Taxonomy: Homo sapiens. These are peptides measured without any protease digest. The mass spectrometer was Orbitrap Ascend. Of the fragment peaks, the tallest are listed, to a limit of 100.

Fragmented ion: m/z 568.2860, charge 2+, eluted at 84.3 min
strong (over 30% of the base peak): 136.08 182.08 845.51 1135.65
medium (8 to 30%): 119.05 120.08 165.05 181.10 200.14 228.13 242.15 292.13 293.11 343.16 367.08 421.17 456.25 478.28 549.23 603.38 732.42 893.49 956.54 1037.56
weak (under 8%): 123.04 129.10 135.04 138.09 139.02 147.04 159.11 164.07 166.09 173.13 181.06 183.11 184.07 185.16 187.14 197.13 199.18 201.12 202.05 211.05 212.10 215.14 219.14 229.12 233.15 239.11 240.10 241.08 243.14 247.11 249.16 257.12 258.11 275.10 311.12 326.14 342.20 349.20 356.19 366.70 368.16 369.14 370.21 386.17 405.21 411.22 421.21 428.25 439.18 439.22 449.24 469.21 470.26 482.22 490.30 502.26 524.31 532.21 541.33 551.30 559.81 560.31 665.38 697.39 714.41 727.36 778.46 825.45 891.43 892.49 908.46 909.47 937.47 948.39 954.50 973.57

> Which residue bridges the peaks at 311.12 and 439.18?
The spacing comes out at 128.06. That corresponds to glutamine (Q), residue mass 128.06.

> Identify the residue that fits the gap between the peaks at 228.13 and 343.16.
The peaks are 115.03 apart, matching aspartate (D) with residue mass 115.03.

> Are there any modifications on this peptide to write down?
No, none.

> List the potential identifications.
NLDIIQQEY
Confidence in the match: confident

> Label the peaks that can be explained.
[(136.08, "immonium Y"), (164.07, "y1-H2O"), (182.08, "y1"), (200.14, "a2"), (228.13, "b2"), (293.11, "y2-H2O"), (311.12, "y2"), (326.14, "b3-NH3"), (342.20, "int. LDI"), (343.16, "b3"), (368.16, "int. QQE-H2O"), (370.21, "int. IQQ"), (386.17, "int. QQE"), (421.17, "y3-H2O"), (428.25, "a4"), (439.18, "y3"), (439.22, "b4-NH3"), (456.25, "b4"), (470.26, "int. DIIQ"), (549.23, "y4-H2O"), (697.39, "b6"), (825.45, "b7"), (937.47, "b8-NH3"), (954.50, "b8")]
Probably co-isolated: YQLELRTTL [z=2] - y2 233.15, b2 292.13, b3 405.21, y4 490.30, y5 603.38, y6 732.42, y7 845.51, y8 973.57